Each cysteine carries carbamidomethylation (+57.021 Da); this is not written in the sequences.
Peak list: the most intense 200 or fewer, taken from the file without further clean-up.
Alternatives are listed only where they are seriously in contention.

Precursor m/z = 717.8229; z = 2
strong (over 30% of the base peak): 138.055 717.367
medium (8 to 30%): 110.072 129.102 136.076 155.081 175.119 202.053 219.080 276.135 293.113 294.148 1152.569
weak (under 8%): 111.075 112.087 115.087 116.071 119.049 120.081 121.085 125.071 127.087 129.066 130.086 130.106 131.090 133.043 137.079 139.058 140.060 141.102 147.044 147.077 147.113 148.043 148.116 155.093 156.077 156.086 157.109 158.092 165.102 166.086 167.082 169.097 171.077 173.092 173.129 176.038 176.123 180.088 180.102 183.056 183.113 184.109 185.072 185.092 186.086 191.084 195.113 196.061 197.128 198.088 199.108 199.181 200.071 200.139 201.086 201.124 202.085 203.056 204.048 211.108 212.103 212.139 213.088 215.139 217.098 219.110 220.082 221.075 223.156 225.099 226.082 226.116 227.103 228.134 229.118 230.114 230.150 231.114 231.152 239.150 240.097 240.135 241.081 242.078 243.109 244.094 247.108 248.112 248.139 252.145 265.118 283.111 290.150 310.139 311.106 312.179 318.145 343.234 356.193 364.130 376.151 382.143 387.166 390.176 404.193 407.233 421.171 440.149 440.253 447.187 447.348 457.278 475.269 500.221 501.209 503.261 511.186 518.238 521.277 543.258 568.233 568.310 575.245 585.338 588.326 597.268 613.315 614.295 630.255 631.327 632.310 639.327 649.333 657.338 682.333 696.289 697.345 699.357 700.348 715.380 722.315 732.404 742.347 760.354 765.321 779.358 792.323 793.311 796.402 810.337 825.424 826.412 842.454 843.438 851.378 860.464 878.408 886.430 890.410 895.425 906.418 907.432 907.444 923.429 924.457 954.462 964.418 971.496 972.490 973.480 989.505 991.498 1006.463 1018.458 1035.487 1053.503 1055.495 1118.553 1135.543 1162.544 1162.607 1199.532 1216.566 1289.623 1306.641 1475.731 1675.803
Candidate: AM[Oxidation]YEQFQNIM[Oxidation]K
ID confidence: 0.99
PTMs: oxidation on M2 and oxidation on M10
Elemental formula: C62H95N15O20S2
Theoretical neutral mass: 1433.6319 Da
Error: -0.5 ppm
Intensity explained: 39%
Backbone bonds with an ion: 9 of 10
Order not fixed by the main ion series: A1-M2
Annotated peaks: [(219.080, "b2"), (294.148, "y2"), (136.076, "immonium Y"), (155.081, "b2-64"), (1152.569, "y9-64"), (276.135, "y2-18"), (129.102, "y1-18"), (732.404, "y6-64"), (382.143, "b3"), (147.113, "y1"), (521.277, "y4"), (457.278, "y4-64"), (796.402, "y6"), (407.233, "y3"), (230.150, "y2-64"), (421.171, "internal YEQ"), (989.505, "y8-64"), (130.086, "y1-17"), (907.432, "y7-17"), (860.464, "y7-64"), (318.145, "b3-64"), (1216.566, "y9"), (120.081, "immonium F"), (390.176, "internal FQN"), (924.457, "y7"), (649.333, "y5"), (632.310, "y5-17"), (503.261, "y4-18"), (1053.503, "y8"), (585.338, "y5-64"), (220.082, "b2 M+1"), (343.234, "y3-64"), (447.187, "b4-64"), (440.149, "internal M[Oxidation]YE"), (404.193, "internal QFQ"), (511.186, "b4"), (356.193, "internal QNI"), (518.238, "internal QFQN"), (722.315, "b6-64"), (575.245, "b5-64"), (1035.487, "y8-18"), (364.130, "b3-18"), (137.079, "immonium Y M+1"), (964.418, "b8-64"), (231.152, "y2-64 M+1"), (156.086, "b2-64 M+1"), (148.116, "y1 M+1"), (1199.532, "y9-17"), (130.106, "y1-18 M+1"), (131.090, "y1-17 M+1"), (191.084, "a2"), (121.085, "immonium F M+1")]

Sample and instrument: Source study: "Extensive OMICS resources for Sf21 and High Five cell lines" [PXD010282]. The study's record names Spodoptera frugiperda and Trichoplusia ni. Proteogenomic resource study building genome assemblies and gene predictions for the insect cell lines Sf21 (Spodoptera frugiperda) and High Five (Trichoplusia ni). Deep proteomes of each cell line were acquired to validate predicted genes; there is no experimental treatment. Sample details: strain: Sf21; material: cells; extract: tryptic peptides, high pH reversed-phase prefractionated; method: MaxQuant Andromeda peak list, HCD FTMS. Peptides were generated by digestion with trypsin. These are deconvoluted peaks, so an ion of higher charge, the precursor included, can appear at its 1+ m/z.